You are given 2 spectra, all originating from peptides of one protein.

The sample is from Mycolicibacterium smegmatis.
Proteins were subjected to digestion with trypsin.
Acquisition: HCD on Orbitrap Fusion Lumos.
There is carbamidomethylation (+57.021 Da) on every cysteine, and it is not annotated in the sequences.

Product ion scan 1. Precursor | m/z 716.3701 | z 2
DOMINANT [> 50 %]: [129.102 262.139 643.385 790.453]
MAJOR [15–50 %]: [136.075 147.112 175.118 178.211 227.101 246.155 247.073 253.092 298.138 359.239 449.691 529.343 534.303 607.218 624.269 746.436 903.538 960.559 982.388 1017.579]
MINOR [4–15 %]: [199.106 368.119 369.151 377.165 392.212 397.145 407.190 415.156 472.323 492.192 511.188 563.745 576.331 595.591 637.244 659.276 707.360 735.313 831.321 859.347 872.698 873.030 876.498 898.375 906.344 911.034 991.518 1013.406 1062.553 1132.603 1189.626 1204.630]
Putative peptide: GAGGGDGGLFNGILAR
Posterior probability: 99%
What each peak is: y1 at 175.118 | y2 at 246.155 | y3 at 359.239 | y4 at 472.323 | y5 at 529.343 | y6 at 643.385 | y7 at 790.453 | y8 at 903.538 | y9 at 960.559 | y10 at 1017.579 | y11 at 1132.603 | y12 at 1189.626 | b6 at 415.156 | b6-H2O at 397.145 | b8-H2O at 511.188 | b9-H2O at 624.269 | precursor-H2O++ at 707.360

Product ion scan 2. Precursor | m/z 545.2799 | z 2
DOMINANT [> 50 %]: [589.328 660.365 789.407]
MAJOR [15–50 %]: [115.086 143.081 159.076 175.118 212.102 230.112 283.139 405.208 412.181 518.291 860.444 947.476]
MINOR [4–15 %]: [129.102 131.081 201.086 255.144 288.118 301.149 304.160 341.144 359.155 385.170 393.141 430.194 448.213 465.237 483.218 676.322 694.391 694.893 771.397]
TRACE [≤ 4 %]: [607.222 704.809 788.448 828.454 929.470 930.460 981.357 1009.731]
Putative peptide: AASAEAAITER
Posterior probability: 99%
What each peak is: y1 at 175.118 | y2 at 304.160 | y3 at 405.208 | y4 at 518.291 | y5 at 589.328 | y6 at 660.365 | y7 at 789.407 | y8 at 860.444 | y9 at 947.476 | b2 at 143.081 | b3 at 230.112 | b4 at 301.149 | b5 at 430.194 | y7-H2O at 771.397 | y9-H2O at 929.470 | y9-H2O++ at 465.237 | b3-H2O at 212.102 | b4-H2O at 283.139 | b5-H2O at 412.181 | b6-H2O at 483.218 | a2 at 115.086 | int. AS-CO at 131.081 | int. AS at 159.076 | int. AE at 201.086 | int. SAE at 288.118 | int. ASAE at 359.155

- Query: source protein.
  Glycosyl hydrolase family protein 76 (MSMEG_0740, A0QQF8).

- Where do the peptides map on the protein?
  AASAEAAITER (9-19), GAGGGDGGLFNGILAR (251-266).

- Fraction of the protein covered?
  27 of 393 residues covered (7%).